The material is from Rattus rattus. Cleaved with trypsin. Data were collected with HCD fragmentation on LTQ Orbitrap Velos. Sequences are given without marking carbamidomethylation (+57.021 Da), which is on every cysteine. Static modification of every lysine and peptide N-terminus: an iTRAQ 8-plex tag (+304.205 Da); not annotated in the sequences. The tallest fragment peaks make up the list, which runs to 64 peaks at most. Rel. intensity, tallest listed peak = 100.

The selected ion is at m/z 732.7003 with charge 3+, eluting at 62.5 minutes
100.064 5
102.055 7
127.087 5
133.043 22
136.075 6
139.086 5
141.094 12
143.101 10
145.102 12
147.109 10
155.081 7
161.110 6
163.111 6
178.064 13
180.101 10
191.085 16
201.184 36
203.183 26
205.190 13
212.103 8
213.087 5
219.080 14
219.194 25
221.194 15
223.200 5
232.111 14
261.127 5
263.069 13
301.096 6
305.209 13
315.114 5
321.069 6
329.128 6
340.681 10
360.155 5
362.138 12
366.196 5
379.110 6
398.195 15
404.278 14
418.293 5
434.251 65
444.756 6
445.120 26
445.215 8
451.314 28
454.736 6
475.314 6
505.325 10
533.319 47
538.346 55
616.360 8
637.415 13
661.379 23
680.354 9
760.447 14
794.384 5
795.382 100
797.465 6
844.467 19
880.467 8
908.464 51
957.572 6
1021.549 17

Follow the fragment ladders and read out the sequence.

The precursor ion (m/z 732.7003, charge 3+) has a neutral mass of 2195.079 Da.

y ladder, read from the C-terminal end, beginning with water plus a proton (19.018):
y1 451.314: +432.296 = K(+304.21)
y2 538.346: +87.032 = S
y3 637.415: +99.069 = V
From the last y ion up to MH+: 1558.67 = a gap, not read here

b series from the N-terminal end, starting value H+ (1.007):
b1 434.251: +433.244 = E with the terminal +304.21
b2 533.319: +99.068 = V
b3 680.354: +147.035 = M(+15.99)
b4 795.382: +115.028 = D
b5 908.464: +113.082 = L/I
b6 1021.549: +113.085 = L/I

Given the precursor mass, the b ion at 1021.549 and the y ion at 637.415 break bonds that are 538.13 apart: a gap, not read here

Partial sequence: EVM[Oxidation]DLL[538.13]VSK. L is written for L/I.

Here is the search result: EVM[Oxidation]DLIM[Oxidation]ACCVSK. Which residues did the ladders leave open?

538.13: M[Oxidation]AC[Carbamidomethyl]C[Carbamidomethyl], 538.134 by calculation
Total: 2195.092 Da calculated, 2195.079 Da from the precursor.

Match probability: 99%
Fragment assignments:
y1 451.314
y2 538.346
y3 637.415
b1 434.251
b2 533.319
b3 680.354
b4 795.382
b5 908.464
b6 1021.549
b3-CH4SO 616.360
b5-CH4SO 844.467
a2 505.325
a5 880.467
M[Oxidation]A-CO internal 191.085
M[Oxidation]A internal 219.080
IM[Oxidation] internal 261.127
M[Oxidation]D internal 263.069
CC internal 321.069
VM[Oxidation]D internal 362.138
M[Oxidation]AC internal 379.110
imm(E) 102.055
imm(C(cam)) 133.043
tag ion 305.209